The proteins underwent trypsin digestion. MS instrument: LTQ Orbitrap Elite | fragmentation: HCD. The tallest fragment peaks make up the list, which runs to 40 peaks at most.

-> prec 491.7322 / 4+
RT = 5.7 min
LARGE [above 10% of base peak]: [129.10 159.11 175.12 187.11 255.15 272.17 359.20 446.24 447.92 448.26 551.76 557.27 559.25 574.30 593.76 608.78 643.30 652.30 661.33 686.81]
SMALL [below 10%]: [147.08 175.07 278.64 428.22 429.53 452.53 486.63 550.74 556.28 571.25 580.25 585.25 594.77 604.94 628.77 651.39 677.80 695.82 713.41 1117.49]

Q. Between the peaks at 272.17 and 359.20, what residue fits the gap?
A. Delta = 87.03; match: serine (S) (residue mass 87.03).

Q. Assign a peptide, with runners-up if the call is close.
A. VSSDKERDGQNSSQSSPR (confidence 99%)

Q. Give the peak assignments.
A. 147.08 internal SS-CO | 159.11 a2+ | 175.07 internal SS | 175.12 y1+ | 187.11 b2+ | 255.15 y2-NH3+ | 272.17 y2+ | 278.64 y5-H2O++ | 359.20 y3+ | 428.22 y4-H2O+ | 446.24 y4+ | 551.76 b10++ | 556.28 y5-H2O+ | 557.27 y5-NH3+ | 574.30 y5+ | 608.78 b11++ | 643.30 b12-H2O++ | 652.30 b12++ | 661.33 y6+ | 686.81 b13-H2O++ | 695.82 b13++

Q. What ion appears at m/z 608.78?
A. m/z 608.78 is b11++: the first 11 residues (VSSDKERDGQN), charge 2+.

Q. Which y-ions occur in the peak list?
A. y1, y2, y3, y4, y5 and y6.

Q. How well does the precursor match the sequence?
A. Against the calculated m/z of 491.7321, the error is +0.3 ppm.